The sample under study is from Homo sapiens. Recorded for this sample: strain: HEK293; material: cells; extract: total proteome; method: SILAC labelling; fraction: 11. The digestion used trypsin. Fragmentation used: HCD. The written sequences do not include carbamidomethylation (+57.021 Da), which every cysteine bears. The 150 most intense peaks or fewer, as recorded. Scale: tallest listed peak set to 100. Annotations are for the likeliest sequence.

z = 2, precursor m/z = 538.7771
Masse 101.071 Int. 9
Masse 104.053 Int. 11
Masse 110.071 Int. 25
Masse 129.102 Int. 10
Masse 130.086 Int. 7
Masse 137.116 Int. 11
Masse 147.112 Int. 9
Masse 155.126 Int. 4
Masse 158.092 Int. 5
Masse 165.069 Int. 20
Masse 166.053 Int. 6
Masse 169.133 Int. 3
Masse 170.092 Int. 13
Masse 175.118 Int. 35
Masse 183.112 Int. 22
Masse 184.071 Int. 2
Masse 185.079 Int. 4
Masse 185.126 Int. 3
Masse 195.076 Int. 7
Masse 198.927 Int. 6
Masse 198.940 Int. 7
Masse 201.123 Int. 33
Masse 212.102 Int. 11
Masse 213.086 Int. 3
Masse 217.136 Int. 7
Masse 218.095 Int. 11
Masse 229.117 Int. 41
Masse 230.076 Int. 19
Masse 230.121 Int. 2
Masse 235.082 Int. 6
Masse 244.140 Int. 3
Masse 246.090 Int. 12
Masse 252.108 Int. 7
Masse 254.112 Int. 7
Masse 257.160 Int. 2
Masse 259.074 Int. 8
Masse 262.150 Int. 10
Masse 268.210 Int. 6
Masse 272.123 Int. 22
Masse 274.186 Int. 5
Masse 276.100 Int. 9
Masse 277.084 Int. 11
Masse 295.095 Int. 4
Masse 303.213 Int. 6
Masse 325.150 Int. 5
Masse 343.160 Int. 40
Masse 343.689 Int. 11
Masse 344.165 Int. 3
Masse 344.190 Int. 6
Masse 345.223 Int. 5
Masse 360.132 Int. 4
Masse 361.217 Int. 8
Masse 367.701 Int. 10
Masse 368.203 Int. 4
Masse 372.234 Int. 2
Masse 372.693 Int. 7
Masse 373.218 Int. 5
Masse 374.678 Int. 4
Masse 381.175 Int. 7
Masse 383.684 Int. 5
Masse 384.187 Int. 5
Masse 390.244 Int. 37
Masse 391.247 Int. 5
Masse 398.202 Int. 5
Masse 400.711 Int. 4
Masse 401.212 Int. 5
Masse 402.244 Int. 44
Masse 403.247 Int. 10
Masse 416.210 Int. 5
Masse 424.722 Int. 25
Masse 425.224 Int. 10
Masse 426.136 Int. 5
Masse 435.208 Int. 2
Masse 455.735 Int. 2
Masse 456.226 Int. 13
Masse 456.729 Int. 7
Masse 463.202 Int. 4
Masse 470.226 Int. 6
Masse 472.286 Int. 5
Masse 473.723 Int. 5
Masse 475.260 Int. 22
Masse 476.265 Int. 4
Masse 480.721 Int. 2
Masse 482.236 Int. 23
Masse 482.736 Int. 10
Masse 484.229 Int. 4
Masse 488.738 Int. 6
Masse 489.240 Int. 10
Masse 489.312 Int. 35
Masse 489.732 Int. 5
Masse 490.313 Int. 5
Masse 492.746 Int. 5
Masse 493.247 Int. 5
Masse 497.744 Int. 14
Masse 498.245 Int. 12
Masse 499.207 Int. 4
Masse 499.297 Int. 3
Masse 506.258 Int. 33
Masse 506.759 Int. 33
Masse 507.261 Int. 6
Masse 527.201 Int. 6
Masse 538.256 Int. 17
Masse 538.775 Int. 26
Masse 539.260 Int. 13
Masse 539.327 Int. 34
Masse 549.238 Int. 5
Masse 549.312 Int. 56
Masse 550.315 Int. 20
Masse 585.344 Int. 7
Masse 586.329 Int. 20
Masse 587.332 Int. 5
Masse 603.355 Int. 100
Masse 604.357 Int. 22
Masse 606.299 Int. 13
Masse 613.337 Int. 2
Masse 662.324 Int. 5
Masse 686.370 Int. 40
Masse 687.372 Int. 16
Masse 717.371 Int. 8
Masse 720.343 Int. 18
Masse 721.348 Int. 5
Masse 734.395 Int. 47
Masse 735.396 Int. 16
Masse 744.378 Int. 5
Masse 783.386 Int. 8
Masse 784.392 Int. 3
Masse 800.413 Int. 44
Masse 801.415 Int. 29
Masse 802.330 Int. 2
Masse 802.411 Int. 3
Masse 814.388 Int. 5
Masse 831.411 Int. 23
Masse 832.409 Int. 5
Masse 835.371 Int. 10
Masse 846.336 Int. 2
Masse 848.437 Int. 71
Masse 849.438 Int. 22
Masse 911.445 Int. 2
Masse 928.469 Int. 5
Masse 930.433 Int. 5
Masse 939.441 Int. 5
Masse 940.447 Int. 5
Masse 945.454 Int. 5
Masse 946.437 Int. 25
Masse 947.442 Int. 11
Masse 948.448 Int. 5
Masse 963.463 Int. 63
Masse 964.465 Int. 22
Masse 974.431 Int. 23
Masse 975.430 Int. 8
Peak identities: 147.112 is y1+ | 303.213 is y2+ | 390.244 is y3+ | 489.312 is y4+ | 603.355 is y5+ | 734.395 is y6+ | 367.701 is y6++ | 848.437 is y7+ | 424.722 is y7++ | 963.463 is y8+ | 482.236 is y8++ | 229.117 is b2+ | 343.160 is b3+ | 129.102 is y1-H2O+ | 130.086 is y1-NH3+ | 372.234 is y3-H2O+ | 373.218 is y3-NH3+ | 472.286 is y4-NH3+ | 585.344 is y5-H2O+ | 586.329 is y5-NH3+ | 717.371 is y6-NH3+ | 831.411 is y7-NH3+ | 416.210 is y7-NH3++ | 945.454 is y8-H2O+ | 946.437 is y8-NH3+ | 473.723 is y8-NH3++ | 325.150 is b3-H2O+ | 201.123 is a2+ | 538.775 is precursor++ | 218.095 is internal NM-CO | 230.076 is internal DN | 244.140 is internal SR | 246.090 is internal NM | 360.132 is internal NMN | 104.053 is imm. M | 230.121 is b2+ M+1 | 344.165 is b3+ M+1 | 368.203 is y6++ M+1 | 391.247 is y3+ M+1 | 425.224 is y7++ M+1 | 482.736 is y8++ M+1 | 490.313 is y4+ M+1 | 587.332 is y5-NH3+ M+1 | 604.357 is y5+ M+1 | 735.396 is y6+ M+1 | 832.409 is y7-NH3+ M+1 | 849.438 is y7+ M+1 | 947.442 is y8-NH3+ M+1 | 948.448 is y8-NH3+ M+2 | 964.465 is y8+ M+1
Top candidate: LDNMNVSRK (confident, 99%)
Mods: none
Chemical formula: C43H77N15O15S
Mass error: -4.4 ppm
Matched intensity: 46%
Cleavages seen: 8 of 8
Species: Homo sapiens
Residues whose order the peaks leave open: none